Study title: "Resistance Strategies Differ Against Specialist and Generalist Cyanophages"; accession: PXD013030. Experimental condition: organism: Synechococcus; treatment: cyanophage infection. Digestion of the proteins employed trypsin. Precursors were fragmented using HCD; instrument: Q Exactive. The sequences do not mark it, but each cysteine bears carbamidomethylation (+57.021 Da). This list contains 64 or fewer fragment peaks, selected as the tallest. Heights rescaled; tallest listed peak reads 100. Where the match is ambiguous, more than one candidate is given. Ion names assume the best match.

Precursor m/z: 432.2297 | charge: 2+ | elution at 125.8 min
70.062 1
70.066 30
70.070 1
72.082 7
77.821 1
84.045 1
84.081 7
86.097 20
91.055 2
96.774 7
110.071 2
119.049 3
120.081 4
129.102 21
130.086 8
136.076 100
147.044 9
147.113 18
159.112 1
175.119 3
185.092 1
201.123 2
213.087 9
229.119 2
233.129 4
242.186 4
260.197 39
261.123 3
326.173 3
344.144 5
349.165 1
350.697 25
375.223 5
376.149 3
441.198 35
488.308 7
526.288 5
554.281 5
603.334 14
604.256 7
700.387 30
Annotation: y1 +K at 147.113, y2 +I at 260.197, y3 +D at 375.223, y4 +L at 488.308, y5 +D at 603.334, y6 +P at 700.387, y6²⁺ at 350.697, b2 +YP at 261.123, b3 +D at 376.149, b5 +LD at 604.256, y1-H2O at 129.102, y1-NH3 at 130.086, y2-H2O at 242.186, a2 at 233.129, PD-CO internal at 185.092, DL-CO internal at 201.123, PD internal at 213.087, DL internal at 229.119, PDL internal at 326.173, DLD internal at 344.144, PDLD internal at 441.198, PDLDI internal at 554.281, immonium P at 70.066, immonium K-NH3 at 84.081, immonium L/I at 86.097, immonium Y at 136.076
Peptide candidates:
1) YPDLDIK	99%
Modifications: none
Share of listed intensity explained: 89%
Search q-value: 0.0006
Neutral mass: 862.445 Da